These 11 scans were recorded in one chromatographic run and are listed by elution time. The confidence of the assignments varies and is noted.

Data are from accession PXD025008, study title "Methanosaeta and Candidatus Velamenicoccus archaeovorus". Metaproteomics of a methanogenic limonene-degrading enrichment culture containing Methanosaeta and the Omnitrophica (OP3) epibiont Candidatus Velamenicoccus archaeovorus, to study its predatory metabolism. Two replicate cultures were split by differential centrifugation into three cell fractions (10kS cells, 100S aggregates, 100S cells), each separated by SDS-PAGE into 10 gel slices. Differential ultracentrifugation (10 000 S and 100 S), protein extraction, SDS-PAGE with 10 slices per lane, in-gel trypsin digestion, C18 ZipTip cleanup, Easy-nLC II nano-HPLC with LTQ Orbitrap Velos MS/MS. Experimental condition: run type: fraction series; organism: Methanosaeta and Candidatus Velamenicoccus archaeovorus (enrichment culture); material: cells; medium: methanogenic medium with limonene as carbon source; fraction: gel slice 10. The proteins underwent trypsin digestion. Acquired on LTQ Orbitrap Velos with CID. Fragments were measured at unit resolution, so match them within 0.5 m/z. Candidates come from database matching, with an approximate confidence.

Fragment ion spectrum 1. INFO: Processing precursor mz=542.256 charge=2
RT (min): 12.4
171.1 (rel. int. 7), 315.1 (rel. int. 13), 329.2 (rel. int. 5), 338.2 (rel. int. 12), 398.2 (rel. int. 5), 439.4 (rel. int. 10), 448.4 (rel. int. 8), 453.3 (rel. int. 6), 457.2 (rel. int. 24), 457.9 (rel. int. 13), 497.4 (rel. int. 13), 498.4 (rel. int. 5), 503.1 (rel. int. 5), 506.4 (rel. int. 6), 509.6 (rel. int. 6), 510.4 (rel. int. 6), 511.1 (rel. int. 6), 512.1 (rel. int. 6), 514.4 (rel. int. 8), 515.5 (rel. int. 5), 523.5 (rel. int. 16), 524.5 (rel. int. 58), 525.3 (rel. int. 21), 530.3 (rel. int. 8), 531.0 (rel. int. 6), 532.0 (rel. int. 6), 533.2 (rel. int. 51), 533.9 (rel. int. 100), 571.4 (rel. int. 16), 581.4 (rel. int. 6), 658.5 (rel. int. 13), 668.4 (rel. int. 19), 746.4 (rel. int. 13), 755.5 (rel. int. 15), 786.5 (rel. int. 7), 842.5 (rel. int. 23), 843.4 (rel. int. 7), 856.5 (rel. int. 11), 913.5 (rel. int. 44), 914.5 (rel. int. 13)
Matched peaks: b2 171.1; b4 329.2; y2 338.2; b5-H2O 398.2; y3 453.3; y8^2 457.2; b6 503.1; parent-H2O^2 533.2; y4 581.4; y5 668.4; b8 746.4; y6 755.5; y7 842.5; y7 iso1 843.4; y8 913.5; y8 iso1 914.5
Candidate peptides: {"AVASSSQDYR": "99%"}
Intensity explained: 41%; Specificity: one end was not made by the enzyme

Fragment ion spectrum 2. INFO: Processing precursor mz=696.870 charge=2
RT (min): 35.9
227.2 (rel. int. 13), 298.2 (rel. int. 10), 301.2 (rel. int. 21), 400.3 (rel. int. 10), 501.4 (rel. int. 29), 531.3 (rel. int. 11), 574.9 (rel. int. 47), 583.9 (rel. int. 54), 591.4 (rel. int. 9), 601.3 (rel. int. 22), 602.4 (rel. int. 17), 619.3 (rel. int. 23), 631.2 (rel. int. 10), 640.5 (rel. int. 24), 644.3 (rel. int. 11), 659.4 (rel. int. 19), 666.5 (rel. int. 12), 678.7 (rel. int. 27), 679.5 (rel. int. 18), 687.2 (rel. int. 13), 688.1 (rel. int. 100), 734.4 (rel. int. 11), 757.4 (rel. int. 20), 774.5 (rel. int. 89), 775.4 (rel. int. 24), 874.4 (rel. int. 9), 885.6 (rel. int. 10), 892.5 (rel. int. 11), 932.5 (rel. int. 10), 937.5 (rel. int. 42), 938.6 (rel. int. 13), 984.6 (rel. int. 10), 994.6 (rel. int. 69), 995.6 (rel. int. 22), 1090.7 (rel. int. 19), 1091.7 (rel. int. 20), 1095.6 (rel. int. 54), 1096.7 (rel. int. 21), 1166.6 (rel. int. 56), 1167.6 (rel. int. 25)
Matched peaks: b2 227.2; b3 298.2; y5 501.4; y12-H2O^2 574.9; y12^2 583.9; a6 591.4; b6-H2O 601.3; y6 602.4; b6 619.3; y13^2 640.5; y7 659.4; parent-H2O^2 688.1; b7 734.4; y8-NH3 757.4; y8 774.5; y8 iso1 775.4; b9-H2O 874.4; b9 892.5; y9 937.5; y9 iso1 938.6; y10 994.6; y10 iso1 995.6; y11 1095.6; y11 iso1 1096.7; y12 1166.6; y12 iso1 1167.6
Candidate peptides: {"ILATGYN(+0.98)GTPSGIK": "99%"}
Intensity explained: 81%

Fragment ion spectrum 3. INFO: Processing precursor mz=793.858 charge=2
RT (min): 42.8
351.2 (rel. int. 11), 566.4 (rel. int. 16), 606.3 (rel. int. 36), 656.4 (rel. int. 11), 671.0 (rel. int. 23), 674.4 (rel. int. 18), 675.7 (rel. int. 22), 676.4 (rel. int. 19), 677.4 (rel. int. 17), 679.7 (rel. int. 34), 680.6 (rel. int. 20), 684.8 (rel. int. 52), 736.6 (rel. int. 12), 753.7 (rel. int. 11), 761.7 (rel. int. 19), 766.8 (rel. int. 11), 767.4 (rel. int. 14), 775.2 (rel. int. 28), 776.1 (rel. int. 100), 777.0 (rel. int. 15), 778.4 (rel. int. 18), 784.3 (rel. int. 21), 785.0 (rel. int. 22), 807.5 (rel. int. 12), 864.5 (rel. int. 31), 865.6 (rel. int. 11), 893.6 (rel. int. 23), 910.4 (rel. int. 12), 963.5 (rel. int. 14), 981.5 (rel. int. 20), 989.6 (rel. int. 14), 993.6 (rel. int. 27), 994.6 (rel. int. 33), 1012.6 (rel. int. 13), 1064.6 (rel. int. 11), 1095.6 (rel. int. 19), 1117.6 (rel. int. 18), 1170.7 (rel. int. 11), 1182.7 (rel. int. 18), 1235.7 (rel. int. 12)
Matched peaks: y5 606.3; b6-H2O 676.4; y6 677.4; y12^2 684.8; y7 778.4; parent-H2O^2 785.0; b8 910.4; b9-H2O 963.5; b9 981.5; y9 994.6; y10 or b10 1095.6; y11 1182.7
Candidate peptides: {"AFWSTTDTANTN(+0.98)TR": "65%", "AFWSTTDTAN(+0.98)TNTR": "30%"}
These differ only in where the modification sits.

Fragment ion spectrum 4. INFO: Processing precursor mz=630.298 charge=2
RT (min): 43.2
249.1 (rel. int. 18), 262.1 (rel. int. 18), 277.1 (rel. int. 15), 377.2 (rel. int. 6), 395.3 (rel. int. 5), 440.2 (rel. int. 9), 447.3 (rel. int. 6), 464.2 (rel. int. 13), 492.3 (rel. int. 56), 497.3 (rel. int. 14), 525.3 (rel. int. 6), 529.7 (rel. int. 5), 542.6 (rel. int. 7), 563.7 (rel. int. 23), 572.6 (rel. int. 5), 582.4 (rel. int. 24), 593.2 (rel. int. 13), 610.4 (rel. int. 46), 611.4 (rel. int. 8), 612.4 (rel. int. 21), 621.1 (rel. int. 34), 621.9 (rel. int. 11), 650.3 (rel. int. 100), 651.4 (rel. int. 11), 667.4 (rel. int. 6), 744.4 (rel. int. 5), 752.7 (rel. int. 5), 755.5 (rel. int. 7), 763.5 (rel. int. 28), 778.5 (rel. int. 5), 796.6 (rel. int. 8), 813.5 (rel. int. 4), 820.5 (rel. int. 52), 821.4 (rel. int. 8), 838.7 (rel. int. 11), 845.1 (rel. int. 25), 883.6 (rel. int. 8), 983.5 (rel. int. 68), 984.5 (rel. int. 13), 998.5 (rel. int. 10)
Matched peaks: a2 249.1; y2 262.1; b2 277.1; y3 377.2; b3 440.2; y4-NH3 447.3; y4 464.2; y9^2 492.3; b4 497.3; a5 582.4; y5 593.2; b5 610.4; b5 iso1 611.4; parent-H2O^2 621.1; y6 650.3; y6 iso1 651.4; b6 667.4; y7 763.5; b7-H2O 778.5; b7 796.6; y8 820.5; y8 iso1 821.4; b8 883.6; y9 983.5; y9 iso1 984.5; b9 998.5
Candidate peptides: {"YLYGIGESN(+0.98)SR": "99%"}
Intensity explained: 81%

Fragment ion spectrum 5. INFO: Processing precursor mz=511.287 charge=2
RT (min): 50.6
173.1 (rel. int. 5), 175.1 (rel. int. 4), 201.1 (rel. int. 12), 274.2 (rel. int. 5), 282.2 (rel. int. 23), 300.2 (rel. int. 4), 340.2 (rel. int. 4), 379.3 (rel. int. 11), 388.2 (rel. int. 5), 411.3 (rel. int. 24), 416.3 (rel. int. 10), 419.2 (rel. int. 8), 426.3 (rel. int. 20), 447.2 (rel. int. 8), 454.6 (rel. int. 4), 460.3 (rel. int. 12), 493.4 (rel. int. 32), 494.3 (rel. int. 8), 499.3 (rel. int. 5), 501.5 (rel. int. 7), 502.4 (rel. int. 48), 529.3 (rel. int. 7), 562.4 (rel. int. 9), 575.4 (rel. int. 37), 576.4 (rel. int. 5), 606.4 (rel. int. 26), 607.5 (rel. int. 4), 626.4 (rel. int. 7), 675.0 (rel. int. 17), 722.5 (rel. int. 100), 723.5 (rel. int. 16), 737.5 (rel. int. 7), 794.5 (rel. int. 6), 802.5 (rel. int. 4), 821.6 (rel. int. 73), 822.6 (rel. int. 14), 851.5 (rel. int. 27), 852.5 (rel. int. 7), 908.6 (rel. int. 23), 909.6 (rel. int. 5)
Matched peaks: a2 173.1; y1 175.1; b2 201.1; y2 274.2; b3-H2O 282.2; b3 300.2; y7^2 411.3; b4 447.2; y4 460.3; parent-H2O^2 502.4; b5 562.4; y5 575.4; y5 iso1 576.4; y6 722.5; y6 iso1 723.5; y7 821.6; y7 iso1 822.6; y8 908.6; y8 iso1 909.6
Candidate peptides: {"ISVFN(+0.98)SVVR": "99%"}
Intensity explained: 66%

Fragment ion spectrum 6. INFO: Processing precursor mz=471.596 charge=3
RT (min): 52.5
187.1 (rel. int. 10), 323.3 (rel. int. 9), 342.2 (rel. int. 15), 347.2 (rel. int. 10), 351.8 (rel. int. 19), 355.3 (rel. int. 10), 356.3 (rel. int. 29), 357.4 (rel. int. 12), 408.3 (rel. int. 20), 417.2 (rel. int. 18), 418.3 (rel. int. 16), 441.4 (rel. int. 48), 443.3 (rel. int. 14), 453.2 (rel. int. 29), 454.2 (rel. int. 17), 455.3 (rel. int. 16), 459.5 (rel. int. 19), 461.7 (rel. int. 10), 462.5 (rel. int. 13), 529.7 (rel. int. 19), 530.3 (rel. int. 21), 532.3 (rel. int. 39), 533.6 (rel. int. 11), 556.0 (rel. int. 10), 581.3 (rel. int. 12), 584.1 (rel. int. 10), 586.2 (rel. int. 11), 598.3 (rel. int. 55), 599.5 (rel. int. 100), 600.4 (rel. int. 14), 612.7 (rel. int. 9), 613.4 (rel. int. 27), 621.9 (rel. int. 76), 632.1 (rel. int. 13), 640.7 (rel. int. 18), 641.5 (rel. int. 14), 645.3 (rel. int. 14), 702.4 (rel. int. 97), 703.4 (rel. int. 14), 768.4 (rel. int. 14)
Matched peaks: b3-NH3 342.2; y6^2 351.8; y7^2 408.3; y3 417.2; b8^2 441.4; y4 530.3; y10^2 584.1; y11^2 640.7; y6 702.4; y6 iso1 703.4
Candidate peptides: {"MNLHTLTALELR with an M+1 precursor": "75%", "WLGLGALFHDVGK": "10%"}
The fragments do not clearly separate these candidates.

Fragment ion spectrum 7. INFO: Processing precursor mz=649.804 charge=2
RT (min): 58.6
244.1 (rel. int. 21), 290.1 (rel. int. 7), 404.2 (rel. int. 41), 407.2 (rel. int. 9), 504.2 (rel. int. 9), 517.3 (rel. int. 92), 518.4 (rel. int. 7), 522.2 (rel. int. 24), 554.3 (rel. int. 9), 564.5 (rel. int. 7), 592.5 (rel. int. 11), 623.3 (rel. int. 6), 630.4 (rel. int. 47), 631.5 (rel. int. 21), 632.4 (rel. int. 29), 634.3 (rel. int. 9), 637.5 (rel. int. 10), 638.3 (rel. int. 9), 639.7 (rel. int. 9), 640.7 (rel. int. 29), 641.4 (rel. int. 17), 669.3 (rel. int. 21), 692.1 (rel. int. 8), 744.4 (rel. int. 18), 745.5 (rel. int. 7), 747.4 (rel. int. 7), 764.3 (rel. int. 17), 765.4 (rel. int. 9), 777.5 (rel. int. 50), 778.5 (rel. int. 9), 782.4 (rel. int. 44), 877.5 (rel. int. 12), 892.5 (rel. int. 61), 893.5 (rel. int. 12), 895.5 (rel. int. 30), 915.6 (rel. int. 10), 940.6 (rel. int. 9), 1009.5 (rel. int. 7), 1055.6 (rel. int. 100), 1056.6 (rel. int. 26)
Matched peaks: b2 244.1; y2 290.1; y3 404.2; b3 407.2; b4-H2O 504.2; y4 517.3; y4 iso1 518.4; b4 522.2; y9^2 592.5; y5 630.4; y5 iso1 631.5; parent-H2O^2 640.7; b5 669.3; b6-H2O 764.3; b6-H2O iso1 765.4; y6 777.5; y6 iso1 778.5; b6 782.4; b7-H2O 877.5; y7 892.5; y7 iso1 893.5; b7 895.5; b8 1009.5; y8 1055.6; y8 iso1 1056.6
Candidate peptides: {"N(+0.98)QYDFILNDR": "95%", "NQ(+0.98)YDFILNDR": "5%"}
These differ only in where the modification sits.
Intensity explained: 81%

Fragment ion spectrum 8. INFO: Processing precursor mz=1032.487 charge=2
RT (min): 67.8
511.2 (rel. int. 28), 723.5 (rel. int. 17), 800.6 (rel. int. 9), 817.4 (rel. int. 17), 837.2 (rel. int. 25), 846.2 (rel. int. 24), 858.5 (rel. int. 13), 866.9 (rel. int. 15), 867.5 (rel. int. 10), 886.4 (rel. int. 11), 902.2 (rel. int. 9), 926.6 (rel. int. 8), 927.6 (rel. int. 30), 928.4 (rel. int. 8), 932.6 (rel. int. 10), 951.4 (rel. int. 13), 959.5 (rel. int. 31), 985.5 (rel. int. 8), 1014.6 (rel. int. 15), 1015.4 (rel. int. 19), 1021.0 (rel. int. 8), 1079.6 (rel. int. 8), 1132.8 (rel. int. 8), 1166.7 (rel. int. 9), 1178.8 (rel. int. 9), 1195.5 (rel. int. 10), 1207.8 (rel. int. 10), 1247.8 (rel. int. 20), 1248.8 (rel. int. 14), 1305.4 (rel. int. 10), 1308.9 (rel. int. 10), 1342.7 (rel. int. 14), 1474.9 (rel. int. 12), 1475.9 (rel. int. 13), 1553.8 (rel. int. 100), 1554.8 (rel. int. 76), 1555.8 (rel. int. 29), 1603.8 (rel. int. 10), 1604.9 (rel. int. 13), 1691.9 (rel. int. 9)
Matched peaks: b4 511.2; b6 723.5; y7-NH3 800.6; y7 817.4; y14^2 846.2; a7 858.5; b7 886.4; b15^2 902.2; y15^2 927.6; y8 932.6; b16^2 959.5; b8 985.5; y9 1079.6; b9 1132.8; y10 1178.8; b10 1247.8; b10 iso1 1248.8; b12 1474.9; b12 iso1 1475.9; y13 1553.8; y13 iso1 1554.8; b13 1603.8
Candidate peptides: {"PLYHPDYVFDQVEQADK": "99%"}
Intensity explained: 67%; Specificity: one end was not made by the enzyme

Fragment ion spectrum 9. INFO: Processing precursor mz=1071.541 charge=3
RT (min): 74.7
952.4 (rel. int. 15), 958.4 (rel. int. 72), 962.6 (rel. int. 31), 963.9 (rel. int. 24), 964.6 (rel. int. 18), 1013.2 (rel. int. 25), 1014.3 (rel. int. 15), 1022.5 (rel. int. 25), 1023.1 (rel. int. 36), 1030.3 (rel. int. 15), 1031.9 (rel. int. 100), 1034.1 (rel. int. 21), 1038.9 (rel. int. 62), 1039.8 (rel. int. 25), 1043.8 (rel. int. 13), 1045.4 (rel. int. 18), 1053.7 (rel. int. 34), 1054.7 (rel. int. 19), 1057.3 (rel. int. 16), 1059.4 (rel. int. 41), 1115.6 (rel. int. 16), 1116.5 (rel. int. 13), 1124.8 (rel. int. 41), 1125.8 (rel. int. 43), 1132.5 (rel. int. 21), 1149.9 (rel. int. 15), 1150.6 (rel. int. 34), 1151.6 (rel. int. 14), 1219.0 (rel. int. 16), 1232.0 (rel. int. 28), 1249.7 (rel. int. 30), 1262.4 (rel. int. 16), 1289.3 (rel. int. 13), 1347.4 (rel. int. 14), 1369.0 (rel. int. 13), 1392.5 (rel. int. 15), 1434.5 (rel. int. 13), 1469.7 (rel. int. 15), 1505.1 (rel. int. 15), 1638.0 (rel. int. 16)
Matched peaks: y9 962.6; b9 964.6; y19^2 1031.9; y21^2 1124.8; b21^2 1125.8; b11-H2O 1132.5; b11 1150.6; b11 iso1 1151.6; y11 1249.7; y24^2 1289.3; b27^2 1469.7; b28^2 1505.1
Candidate peptides: {"GTYPDTTEVSVGPIELTTTWTPYTVNLAGK with an M+1 precursor": "60%"}

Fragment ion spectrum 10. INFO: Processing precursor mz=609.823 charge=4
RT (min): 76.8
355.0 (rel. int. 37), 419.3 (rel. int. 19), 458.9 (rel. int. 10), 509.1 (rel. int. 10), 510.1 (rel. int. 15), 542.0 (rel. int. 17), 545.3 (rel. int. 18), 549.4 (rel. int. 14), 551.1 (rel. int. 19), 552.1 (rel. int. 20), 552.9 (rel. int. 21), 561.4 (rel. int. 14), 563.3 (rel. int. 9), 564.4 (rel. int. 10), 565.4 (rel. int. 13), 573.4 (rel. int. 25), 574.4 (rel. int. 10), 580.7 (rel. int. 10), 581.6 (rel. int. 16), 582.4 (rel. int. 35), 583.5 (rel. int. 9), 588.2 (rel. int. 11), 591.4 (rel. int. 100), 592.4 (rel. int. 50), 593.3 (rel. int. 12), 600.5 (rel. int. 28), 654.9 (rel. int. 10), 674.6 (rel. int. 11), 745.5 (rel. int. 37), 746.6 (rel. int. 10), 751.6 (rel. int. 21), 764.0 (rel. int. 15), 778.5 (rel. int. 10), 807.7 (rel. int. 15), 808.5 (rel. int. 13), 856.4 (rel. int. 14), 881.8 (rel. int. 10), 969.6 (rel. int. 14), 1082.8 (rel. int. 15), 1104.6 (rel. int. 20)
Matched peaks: y8^2 458.9; y5 561.4; y6 674.6; b15^2 881.8
Candidate peptides: {"IEDMIKEIESMTVLELSDLVK with an M+1 precursor": "50%"}

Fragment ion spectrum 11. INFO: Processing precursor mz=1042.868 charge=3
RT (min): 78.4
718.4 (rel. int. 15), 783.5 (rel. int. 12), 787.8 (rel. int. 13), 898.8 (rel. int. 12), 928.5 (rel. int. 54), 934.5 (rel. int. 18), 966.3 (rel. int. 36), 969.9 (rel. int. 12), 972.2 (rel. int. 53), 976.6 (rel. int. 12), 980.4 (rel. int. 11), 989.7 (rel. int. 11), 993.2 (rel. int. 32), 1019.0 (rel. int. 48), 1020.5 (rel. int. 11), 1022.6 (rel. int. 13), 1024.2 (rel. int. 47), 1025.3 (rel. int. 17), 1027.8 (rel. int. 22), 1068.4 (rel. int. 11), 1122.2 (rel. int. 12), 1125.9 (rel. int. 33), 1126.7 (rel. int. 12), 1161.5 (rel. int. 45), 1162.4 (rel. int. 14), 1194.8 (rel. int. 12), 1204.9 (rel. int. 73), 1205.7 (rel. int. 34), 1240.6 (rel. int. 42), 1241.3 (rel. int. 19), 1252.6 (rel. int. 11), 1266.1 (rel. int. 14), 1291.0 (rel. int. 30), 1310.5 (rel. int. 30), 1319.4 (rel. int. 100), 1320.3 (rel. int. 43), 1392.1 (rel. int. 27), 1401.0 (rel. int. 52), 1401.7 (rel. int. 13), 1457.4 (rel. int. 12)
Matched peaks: b7 or b14^2 718.4; y25^3 934.5; y26^3 972.2; b19-H2O^2 993.2; y17^2 1019.0; y18^2 1068.4; y19^2 1125.9; y20^2 1161.5; y21^2 1204.9; y22^2 1240.6; b23-H2O^2 1252.6; y23^2 1291.0; y25^2 1401.0
Candidate peptides: {"VLLYGTASADVTQ(+0.98)DIIDLLNNQYKQDSK": "45%", "VLLYGTASADVTQDIIDLLN(+0.98)NQYKQDSK": "15%", "VLLYGTASADVTQDIIDLLNN(+0.98)QYKQDSK": "15%"}
These differ only in where the modification sits.